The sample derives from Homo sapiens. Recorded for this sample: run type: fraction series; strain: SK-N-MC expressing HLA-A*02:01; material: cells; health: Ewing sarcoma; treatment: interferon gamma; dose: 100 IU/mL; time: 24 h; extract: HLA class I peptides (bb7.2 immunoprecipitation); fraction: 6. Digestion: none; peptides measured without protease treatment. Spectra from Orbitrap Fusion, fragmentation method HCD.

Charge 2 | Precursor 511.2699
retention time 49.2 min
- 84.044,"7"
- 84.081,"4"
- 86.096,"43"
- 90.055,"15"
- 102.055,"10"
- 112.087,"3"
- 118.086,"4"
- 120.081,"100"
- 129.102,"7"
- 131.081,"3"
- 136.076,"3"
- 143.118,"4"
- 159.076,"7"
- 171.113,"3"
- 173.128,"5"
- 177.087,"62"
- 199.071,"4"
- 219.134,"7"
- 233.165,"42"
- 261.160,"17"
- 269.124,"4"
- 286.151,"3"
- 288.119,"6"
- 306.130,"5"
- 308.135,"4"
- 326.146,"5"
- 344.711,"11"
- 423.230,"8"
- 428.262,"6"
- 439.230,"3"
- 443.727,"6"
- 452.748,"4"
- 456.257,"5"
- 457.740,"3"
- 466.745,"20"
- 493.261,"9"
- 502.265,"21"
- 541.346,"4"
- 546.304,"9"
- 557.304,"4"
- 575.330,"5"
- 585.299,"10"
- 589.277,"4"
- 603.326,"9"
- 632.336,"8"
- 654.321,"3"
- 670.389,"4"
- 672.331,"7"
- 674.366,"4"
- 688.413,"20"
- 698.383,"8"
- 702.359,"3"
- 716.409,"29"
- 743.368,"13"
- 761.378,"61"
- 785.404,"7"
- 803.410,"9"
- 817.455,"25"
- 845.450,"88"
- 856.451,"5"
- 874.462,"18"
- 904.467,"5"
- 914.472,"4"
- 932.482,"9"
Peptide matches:
1. FLERGLESA - 99%
Molecular formula: C45H72N12O15
Explained intensity: 81%
From protein: Ribonuclease H2 subunit A (RNASEH2A, O75792)
Location: 288-296
Stretches of unproven order: none
Ion assignments:
- 84.044,"7" "imm. E-H2O"
- 84.081,"4" "?"
- 86.096,"43" "imm. L/I"
- 90.055,"15" "y1"
- 102.055,"10" "imm. E"
- 112.087,"3" "imm. R-NH3"
- 118.086,"4" "?"
- 120.081,"100" "imm. F"
- 129.102,"7" "?"
- 131.081,"3" "?"
- 136.076,"3" "?"
- 143.118,"4" "int(GL-CO)"
- 159.076,"7" "y2-H2O"
- 171.113,"3" "int(GL)"
- 173.128,"5" "?"
- 177.087,"62" "y2"
- 199.071,"4" "?"
- 219.134,"7" "?"
- 233.165,"42" "a2"
- 261.160,"17" "b2"
- 269.124,"4" "?"
- 286.151,"3" "int(ER)"
- 288.119,"6" "y3-H2O"
- 306.130,"5" "y3"
- 308.135,"4" "?"
- 326.146,"5" "?"
- 344.711,"11" "?"
- 423.230,"8" "b7^2"
- 428.262,"6" "?"
- 439.230,"3" "?"
- 443.727,"6" "?"
- 452.748,"4" "?"
- 456.257,"5" "int(LERG)"
- 457.740,"3" "b8-H2O^2"
- 466.745,"20" "b8^2"
- 493.261,"9" "?"
- 502.265,"21" "p-H2O^2"
- 541.346,"4" "?"
- 546.304,"9" "b4"
- 557.304,"4" "?"
- 575.330,"5" "a5"
- 585.299,"10" "?"
- 589.277,"4" "?"
- 603.326,"9" "b5"
- 632.336,"8" "y6"
- 654.321,"3" "?"
- 670.389,"4" "?"
- 672.331,"7" "?"
- 674.366,"4" "?"
- 688.413,"20" "a6"
- 698.383,"8" "?"
- 702.359,"3" "?"
- 716.409,"29" "b6"
- 743.368,"13" "y7-H2O"
- 761.378,"61" "y7"
- 785.404,"7" "?"
- 803.410,"9" "?"
- 817.455,"25" "a7"
- 845.450,"88" "b7"
- 856.451,"5" "y8-H2O"
- 874.462,"18" "y8"
- 904.467,"5" "?"
- 914.472,"4" "b8-H2O"
- 932.482,"9" "b8"